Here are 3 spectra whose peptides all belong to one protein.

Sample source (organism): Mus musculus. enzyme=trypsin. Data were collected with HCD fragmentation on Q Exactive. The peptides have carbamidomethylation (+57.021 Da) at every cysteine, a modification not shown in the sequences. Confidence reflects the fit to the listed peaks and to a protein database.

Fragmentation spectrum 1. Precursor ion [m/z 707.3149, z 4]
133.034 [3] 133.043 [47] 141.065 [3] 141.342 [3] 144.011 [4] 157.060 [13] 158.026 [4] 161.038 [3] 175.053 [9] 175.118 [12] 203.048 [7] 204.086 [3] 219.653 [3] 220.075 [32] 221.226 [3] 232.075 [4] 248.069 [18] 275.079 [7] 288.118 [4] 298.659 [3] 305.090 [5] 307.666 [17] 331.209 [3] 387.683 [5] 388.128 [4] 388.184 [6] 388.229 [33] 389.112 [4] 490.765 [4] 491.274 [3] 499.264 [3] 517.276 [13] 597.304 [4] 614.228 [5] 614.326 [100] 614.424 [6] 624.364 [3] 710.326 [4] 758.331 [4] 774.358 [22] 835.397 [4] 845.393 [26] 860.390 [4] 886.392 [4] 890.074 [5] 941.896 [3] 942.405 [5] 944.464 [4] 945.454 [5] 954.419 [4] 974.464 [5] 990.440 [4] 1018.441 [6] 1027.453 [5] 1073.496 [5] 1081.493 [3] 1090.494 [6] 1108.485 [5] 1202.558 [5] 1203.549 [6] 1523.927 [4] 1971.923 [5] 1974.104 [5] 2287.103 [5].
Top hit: CSGTELSLAHCRHDEEVACPEGGVR (99%)
Ion assignments:
133.034 [3] [?] 133.043 [47] [a1] 141.065 [3] [?] 141.342 [3] [?] 144.011 [4] [?] 157.060 [13] [?] 158.026 [4] [?] 161.038 [3] [?] 175.053 [9] [?] 175.118 [12] [y1] 203.048 [7] [?] 204.086 [3] [?] 219.653 [3] [?] 220.075 [32] [a2] 221.226 [3] [?] 232.075 [4] [AC internal] 248.069 [18] [b2] 275.079 [7] [?] 288.118 [4] [GTE internal] 298.659 [3] [y6-H2O^2] 305.090 [5] [b3] 307.666 [17] [y6^2] 331.209 [3] [y3] 387.683 [5] [y7^2] 388.128 [4] [b4-H2O] 388.184 [6] [?] 388.229 [33] [y4] 389.112 [4] [?] 490.765 [4] [?] 491.274 [3] [?] 499.264 [3] [y5-H2O] 517.276 [13] [y5] 597.304 [4] [y6-NH3] 614.228 [5] [?] 614.326 [100] [y6] 614.424 [6] [?] 624.364 [3] [?] 710.326 [4] [?] 758.331 [4] [?] 774.358 [22] [y7] 835.397 [4] [?] 845.393 [26] [y8] 860.390 [4] [y23^3] 886.392 [4] [?] 890.074 [5] [?] 941.896 [3] [b16^2] 942.405 [5] [b16^2 isotope] 944.464 [4] [y9] 945.454 [5] [?] 954.419 [4] [y16^2] 974.464 [5] [?] 990.440 [4] [?] 1018.441 [6] [b18-NH3^2] 1027.453 [5] [?] 1073.496 [5] [y10] 1081.493 [3] [y19-NH3^2] 1090.494 [6] [?] 1108.485 [5] [?] 1202.558 [5] [y11] 1203.549 [6] [?] 1523.927 [4] [?] 1971.923 [5] [?] 1974.104 [5] [?] 2287.103 [5] [?].

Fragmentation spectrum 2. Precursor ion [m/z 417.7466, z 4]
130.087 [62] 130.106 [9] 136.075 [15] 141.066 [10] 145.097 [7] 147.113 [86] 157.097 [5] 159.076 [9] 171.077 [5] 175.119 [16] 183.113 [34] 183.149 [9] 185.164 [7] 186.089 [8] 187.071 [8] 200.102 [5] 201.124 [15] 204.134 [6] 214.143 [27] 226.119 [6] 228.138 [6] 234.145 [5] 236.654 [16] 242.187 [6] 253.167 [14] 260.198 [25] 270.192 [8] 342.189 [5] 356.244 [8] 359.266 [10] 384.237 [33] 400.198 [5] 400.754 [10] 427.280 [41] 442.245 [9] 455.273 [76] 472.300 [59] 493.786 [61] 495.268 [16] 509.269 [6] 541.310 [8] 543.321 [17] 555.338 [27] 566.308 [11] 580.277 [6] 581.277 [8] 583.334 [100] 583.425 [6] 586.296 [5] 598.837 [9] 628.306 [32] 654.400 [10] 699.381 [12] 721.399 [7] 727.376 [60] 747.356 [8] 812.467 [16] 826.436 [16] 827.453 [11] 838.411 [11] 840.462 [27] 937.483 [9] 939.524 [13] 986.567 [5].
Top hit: LRGGAQVGEGRVEVLK (99%)
Ion assignments:
130.087 [62] [y1-NH3] 130.106 [9] [?] 136.075 [15] [?] 141.066 [10] [?] 145.097 [7] [?] 147.113 [86] [y1] 157.097 [5] [VG internal] 159.076 [9] [GE-CO internal] 171.077 [5] [?] 175.119 [16] [?] 183.113 [34] [?] 183.149 [9] [?] 185.164 [7] [?] 186.089 [8] [GGA internal] 187.071 [8] [GE internal] 200.102 [5] [AQ internal] 201.124 [15] [?] 204.134 [6] [?] 214.143 [27] [?] 226.119 [6] [?] 228.138 [6] [b5^2] 234.145 [5] [?] 236.654 [16] [?] 242.187 [6] [y2-H2O] 253.167 [14] [b2-NH3] 260.198 [25] [y2] 270.192 [8] [b2] 342.189 [5] [RGGA internal] 356.244 [8] [a4] 359.266 [10] [y3] 384.237 [33] [b4] 400.198 [5] [GEGR internal] 400.754 [10] [y7^2] 427.280 [41] [a5] 442.245 [9] [EGRV internal] 455.273 [76] [b5] 472.300 [59] [?] 493.786 [61] [y9^2] 495.268 [16] [?] 509.269 [6] [?] 541.310 [8] [?] 543.321 [17] [y10^2] 555.338 [27] [a6] 566.308 [11] [b6-NH3] 580.277 [6] [?] 581.277 [8] [?] 583.334 [100] [b6] 583.425 [6] [?] 586.296 [5] [?] 598.837 [9] [y11-NH3^2] 628.306 [32] [?] 654.400 [10] [?] 699.381 [12] [?] 721.399 [7] [?] 727.376 [60] [?] 747.356 [8] [?] 812.467 [16] [?] 826.436 [16] [?] 827.453 [11] [?] 838.411 [11] [?] 840.462 [27] [?] 937.483 [9] [?] 939.524 [13] [?] 986.567 [5] [y9].

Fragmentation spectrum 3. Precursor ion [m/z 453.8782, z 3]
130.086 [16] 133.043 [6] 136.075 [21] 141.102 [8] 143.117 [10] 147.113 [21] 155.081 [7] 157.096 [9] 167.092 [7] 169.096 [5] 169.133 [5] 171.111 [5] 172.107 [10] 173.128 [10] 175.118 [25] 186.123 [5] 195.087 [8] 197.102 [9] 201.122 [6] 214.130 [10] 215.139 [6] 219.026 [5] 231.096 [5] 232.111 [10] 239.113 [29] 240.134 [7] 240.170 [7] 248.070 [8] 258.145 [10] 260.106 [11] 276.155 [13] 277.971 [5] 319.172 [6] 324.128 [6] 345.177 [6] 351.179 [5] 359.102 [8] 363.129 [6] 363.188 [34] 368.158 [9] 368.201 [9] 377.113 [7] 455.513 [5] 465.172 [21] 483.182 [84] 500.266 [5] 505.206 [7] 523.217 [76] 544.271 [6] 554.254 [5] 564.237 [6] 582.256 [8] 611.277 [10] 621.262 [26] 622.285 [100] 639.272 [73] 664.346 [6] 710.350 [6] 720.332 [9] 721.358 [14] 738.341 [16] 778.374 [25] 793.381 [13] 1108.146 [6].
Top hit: HTEDVGVVCSEK (99%)
Ion assignments:
130.086 [16] [y1-NH3] 133.043 [6] [imm(C(cam))] 136.075 [21] [?] 141.102 [8] [?] 143.117 [10] [?] 147.113 [21] [y1] 155.081 [7] [?] 157.096 [9] [VG internal] 167.092 [7] [?] 169.096 [5] [?] 169.133 [5] [?] 171.111 [5] [?] 172.107 [10] [?] 173.128 [10] [?] 175.118 [25] [?] 186.123 [5] [?] 195.087 [8] [?] 197.102 [9] [?] 201.122 [6] [?] 214.130 [10] [?] 215.139 [6] [?] 219.026 [5] [?] 231.096 [5] [TE internal] 232.111 [10] [VC-CO internal] 239.113 [29] [b2] 240.134 [7] [?] 240.170 [7] [?] 248.070 [8] [CS internal] 258.145 [10] [y2-H2O] 260.106 [11] [VC internal] 276.155 [13] [y2] 277.971 [5] [?] 319.172 [6] [?] 324.128 [6] [?] 345.177 [6] [y3-H2O] 351.179 [5] [?] 359.102 [8] [CSE-H2O internal] 363.129 [6] [?] 363.188 [34] [y3] 368.158 [9] [b3] 368.201 [9] [?] 377.113 [7] [CSE internal] 455.513 [5] [?] 465.172 [21] [b4-H2O] 483.182 [84] [b4] 500.266 [5] [?] 505.206 [7] [y4-H2O] 523.217 [76] [y4] 544.271 [6] [?] 554.254 [5] [a5] 564.237 [6] [b5-H2O] 582.256 [8] [b5] 611.277 [10] [a6] 621.262 [26] [b6-H2O] 622.285 [100] [y5] 639.272 [73] [b6] 664.346 [6] [?] 710.350 [6] [a7] 720.332 [9] [b7-H2O] 721.358 [14] [y6] 738.341 [16] [b7] 778.374 [25] [y7] 793.381 [13] [?] 1108.146 [6] [?].

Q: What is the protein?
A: Lysyl oxidase homolog 2 (Loxl2, P58022).

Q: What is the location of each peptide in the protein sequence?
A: HTEDVGVVCSEK (153-164), LRGGAQVGEGRVEVLK (331-346), CSGTELSLAHCRHDEEVACPEGGVR (514-538).

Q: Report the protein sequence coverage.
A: 7% of the sequence (53 out of 776 residues).